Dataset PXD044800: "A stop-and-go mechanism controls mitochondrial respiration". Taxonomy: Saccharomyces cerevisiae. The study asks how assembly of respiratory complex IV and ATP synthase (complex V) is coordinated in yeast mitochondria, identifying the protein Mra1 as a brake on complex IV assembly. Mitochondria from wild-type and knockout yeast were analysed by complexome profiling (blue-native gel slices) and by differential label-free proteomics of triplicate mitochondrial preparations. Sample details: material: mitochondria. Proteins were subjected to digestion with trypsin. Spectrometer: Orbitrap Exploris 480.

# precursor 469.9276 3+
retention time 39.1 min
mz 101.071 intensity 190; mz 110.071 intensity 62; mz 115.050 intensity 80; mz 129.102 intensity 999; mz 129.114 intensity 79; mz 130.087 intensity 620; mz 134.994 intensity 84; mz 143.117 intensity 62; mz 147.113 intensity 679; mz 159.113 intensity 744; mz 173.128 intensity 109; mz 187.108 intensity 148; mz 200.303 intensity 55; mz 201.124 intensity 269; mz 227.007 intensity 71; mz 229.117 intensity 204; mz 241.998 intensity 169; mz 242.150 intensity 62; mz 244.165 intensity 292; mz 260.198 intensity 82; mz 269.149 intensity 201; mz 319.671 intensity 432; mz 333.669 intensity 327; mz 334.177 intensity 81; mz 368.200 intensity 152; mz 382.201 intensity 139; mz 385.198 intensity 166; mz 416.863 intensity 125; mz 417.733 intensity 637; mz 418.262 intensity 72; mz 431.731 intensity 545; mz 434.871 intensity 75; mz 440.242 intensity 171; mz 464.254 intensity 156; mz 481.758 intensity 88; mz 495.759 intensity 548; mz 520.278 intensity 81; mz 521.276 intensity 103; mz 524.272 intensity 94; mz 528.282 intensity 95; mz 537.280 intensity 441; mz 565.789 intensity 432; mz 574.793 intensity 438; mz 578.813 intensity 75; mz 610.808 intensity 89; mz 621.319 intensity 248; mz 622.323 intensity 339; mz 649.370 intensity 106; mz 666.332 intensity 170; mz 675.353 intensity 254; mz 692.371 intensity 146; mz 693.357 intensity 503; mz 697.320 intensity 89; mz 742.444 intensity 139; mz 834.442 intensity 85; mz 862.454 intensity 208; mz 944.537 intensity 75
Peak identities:
- y1, 147.11
- y2, 260.20
- y3^2+, 159.11
- y4, 418.26
- y7, 742.44
- b4^2+, 269.15
- b5, 666.33
- b5^2+, 333.67
- b7, 862.45
- b7^2+, 431.73
- b8^2+, 495.76
- b10^2+, 574.79
- y1-H2O, 129.10
- y1-NH3, 130.09
- y4-NH3^2+, 201.12
- b10-H2O^2+, 565.79
- a1, 129.11
- precursor-NH3^3+, 464.25
- internal SV, 187.11
- imm Q, 101.07
- imm H, 110.07
Shortlist:
* RSVH[Carbamidomethyl]EPVQTGLK	55%
* [Carbamidomethyl]-RSVHEPVQTGLK	15%
* anything else	30%
Neutral mass: 1406.761 Da